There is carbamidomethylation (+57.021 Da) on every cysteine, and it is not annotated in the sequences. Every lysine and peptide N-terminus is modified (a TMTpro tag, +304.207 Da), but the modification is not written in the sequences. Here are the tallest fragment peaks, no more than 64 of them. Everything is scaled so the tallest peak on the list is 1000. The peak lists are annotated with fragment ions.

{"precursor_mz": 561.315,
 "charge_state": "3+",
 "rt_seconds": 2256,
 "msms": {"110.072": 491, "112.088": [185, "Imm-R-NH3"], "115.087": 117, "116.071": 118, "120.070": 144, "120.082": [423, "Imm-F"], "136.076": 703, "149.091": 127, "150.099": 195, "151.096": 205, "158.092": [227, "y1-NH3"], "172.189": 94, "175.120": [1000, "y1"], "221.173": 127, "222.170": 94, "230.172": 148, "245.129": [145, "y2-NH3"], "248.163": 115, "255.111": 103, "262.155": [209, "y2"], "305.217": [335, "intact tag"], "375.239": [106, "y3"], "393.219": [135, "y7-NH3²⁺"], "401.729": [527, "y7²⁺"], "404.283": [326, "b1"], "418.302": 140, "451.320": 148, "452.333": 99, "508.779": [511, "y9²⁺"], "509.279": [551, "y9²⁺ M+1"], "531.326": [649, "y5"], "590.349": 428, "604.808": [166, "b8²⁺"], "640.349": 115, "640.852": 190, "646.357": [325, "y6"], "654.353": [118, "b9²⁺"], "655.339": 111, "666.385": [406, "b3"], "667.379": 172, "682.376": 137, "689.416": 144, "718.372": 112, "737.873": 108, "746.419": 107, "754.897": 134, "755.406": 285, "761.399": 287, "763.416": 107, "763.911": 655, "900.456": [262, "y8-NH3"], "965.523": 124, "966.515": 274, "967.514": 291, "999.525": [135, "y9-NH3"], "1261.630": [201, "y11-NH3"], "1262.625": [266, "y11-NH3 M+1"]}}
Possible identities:
1. VFDVDRDGVLSR (firm, 99%)
Mods: only the fixed ones
Molecular formula: C67[13C]7H121N19[15N]2O23
Calculated monoisotopic mass: 1680.9120 Da
Explained intensity: 51%
Backbone bonds with an ion: 9 of 11
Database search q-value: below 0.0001
Source protein: Ubiquitin carboxyl-terminal hydrolase 32 (Usp32, F8VPZ3)
Location: 275-286
Species: Mus musculus
Precursor neutral mass: 1680.923 Da

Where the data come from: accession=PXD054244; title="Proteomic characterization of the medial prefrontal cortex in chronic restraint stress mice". Source species: Mus musculus. Proteolysis: trypsin. Instrument = Orbitrap Fusion Lumos.